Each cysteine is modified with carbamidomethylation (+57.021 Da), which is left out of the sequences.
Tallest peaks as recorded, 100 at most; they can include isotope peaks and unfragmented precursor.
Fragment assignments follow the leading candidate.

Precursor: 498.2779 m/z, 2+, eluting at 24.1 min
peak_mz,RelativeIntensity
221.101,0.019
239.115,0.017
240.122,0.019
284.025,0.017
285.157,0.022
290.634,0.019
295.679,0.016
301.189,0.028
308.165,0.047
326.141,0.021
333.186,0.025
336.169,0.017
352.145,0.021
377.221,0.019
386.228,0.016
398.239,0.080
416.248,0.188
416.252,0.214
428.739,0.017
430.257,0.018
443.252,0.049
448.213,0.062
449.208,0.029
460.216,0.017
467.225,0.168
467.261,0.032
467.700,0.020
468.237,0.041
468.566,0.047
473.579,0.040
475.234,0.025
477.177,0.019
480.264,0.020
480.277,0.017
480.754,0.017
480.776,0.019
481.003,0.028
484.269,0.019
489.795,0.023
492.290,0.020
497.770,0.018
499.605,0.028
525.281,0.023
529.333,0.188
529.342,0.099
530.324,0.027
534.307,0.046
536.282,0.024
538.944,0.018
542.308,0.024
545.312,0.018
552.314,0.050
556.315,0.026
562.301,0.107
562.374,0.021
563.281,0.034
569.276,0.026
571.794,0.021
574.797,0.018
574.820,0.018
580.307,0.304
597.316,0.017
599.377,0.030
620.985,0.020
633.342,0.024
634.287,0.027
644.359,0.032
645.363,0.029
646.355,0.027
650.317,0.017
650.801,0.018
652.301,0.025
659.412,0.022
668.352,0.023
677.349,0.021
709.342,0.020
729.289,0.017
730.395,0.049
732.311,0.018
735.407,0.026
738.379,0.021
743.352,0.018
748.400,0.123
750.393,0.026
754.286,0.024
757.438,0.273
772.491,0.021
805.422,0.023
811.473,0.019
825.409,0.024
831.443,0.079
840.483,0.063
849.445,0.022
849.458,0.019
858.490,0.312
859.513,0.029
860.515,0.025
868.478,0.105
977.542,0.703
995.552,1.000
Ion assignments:
ion	m/z
y_4	416.252
y_5 +I	529.333
y_6 +D	644.359
y_7 +L	757.438
y_8 +T	858.490
b_2 +HT	239.115
b_4 +LD	467.225
b_5 +I	580.307
b_7 +PA	748.400
b_8 +T	849.445
y_3-H2O	301.189
y_4-H2O	398.239
y_8-H2O	840.483
b_2-H2O	221.101
b_4-H2O	449.208
b_5-H2O	562.301
b_7-H2O	730.395
b_8-H2O	831.443
a_5	552.314
prec	995.552
int(TLDI)	443.252
Call: HTLDIPATK
Certainty: 99%
Also possible: none found
Monoisotopic mass: 994.5447 Da | Error: -3.5 ppm | Explained intensity: 53% | Backbone bonds with an ion: 7 of 8 | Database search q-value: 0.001 | From protein: L-lysine-epsilon aminotransferase (D1632_10560, A0A3M7LD68) | Taxon: Chryseobacterium nematophagum | Termini: one end was not made by the enzyme

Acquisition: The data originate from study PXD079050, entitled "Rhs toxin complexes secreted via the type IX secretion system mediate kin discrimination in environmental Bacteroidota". The biological material was derived from Chryseobacterium nematophagum. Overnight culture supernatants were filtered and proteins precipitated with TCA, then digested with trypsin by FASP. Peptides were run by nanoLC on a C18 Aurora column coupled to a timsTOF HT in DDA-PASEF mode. For digestion, trypsin was used. Note that the instrument was timsTOF HT.